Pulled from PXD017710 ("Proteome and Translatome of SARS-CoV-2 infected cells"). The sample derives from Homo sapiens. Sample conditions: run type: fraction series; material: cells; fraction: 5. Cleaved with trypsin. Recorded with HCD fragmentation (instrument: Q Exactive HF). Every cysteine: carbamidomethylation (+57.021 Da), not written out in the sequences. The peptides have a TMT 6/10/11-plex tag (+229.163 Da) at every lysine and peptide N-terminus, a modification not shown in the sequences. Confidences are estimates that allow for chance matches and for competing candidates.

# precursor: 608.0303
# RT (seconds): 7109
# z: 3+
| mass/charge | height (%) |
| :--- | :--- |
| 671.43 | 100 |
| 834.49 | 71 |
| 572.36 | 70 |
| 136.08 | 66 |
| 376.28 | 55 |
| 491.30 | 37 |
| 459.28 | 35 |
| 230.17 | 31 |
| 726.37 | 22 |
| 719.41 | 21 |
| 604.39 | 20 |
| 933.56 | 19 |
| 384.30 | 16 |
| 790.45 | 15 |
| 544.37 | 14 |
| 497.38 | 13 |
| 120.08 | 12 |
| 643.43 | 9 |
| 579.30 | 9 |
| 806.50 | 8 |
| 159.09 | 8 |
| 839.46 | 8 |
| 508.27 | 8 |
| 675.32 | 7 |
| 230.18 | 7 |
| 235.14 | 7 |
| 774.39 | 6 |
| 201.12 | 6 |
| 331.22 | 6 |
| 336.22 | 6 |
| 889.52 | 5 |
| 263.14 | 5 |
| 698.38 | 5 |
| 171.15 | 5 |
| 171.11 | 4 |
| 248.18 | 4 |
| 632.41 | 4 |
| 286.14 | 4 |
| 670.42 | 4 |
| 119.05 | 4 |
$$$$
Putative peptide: TQLVYVVADLDK, confident
PTMs: only the fixed ones; Calculated monoisotopic mass: 1821.0653 Da; Error: +2.0 ppm; Intensity explained: 80%; Backbone bonds with an ion: 11 of 11; Observed mass: 1821.069 Da; Residues the ladder does not order: none
Annotated peaks: 671.43 b4 | 834.49 b5 | 572.36 b3 | 136.08 imm(Y) | 376.28 y1 | 491.30 y2 | 459.28 b2 | 230.17 cleaved tag | 719.41 y4 | 604.39 y3 | 933.56 b6 | 790.45 y5 | 544.37 a3 | 643.43 a4 | 806.50 a5 | 235.14 int. VY-CO | 331.22 b1 | 889.52 y6 | 263.14 int. VY | 171.11 int. VA | 286.14 int. VAD